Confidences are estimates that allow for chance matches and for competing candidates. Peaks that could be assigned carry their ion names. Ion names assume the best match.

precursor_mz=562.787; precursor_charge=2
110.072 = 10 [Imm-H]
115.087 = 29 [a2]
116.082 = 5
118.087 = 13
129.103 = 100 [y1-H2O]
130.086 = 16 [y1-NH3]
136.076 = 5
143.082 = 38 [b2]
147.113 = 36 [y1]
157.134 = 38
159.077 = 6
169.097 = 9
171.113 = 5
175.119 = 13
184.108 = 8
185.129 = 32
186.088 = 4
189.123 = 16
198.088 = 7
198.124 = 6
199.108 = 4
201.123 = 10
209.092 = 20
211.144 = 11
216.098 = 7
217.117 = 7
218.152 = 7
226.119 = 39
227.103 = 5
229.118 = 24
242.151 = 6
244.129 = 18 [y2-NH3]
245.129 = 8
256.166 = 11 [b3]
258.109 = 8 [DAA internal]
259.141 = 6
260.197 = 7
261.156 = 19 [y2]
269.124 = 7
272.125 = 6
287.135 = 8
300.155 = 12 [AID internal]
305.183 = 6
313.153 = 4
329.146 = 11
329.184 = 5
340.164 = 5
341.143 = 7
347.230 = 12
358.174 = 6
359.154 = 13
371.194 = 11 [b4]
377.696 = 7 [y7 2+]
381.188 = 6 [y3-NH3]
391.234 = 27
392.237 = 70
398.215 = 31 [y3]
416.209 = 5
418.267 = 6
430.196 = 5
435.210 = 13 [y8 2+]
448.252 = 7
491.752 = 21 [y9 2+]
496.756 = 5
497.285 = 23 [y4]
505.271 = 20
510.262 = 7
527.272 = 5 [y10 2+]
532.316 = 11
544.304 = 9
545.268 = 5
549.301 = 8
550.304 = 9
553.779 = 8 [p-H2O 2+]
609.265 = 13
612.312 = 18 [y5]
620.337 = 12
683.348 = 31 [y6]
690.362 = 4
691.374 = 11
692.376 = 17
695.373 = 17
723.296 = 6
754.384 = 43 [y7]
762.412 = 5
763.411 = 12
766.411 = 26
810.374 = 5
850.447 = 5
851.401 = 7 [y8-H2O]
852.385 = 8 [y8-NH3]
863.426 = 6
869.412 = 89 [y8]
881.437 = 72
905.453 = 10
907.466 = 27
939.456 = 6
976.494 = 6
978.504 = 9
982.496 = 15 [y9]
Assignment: AAIDAADVHNK (99%)
Mods: none | Calculated monoisotopic mass: 1123.5622 Da | Explained intensity: 42% | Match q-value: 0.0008 | Taxon: Marchantia polymorpha | Observed mass: 1123.559 Da | Order not fixed by the main ion series: none

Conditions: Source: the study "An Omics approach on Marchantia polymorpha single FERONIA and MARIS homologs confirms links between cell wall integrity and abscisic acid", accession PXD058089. The biological material was derived from Marchantia polymorpha. Sample details: run type: fraction series; material: thallus with rhizoids; pooled conditions: Tak-1, Tak-2, Mpfer-1, Mpmri-1; extract: strong cation exchange fractionation; fraction: SCX fraction 5. Digestion protease: trypsin. Fragmentation by HCD; spectra measured on Q Exactive Plus.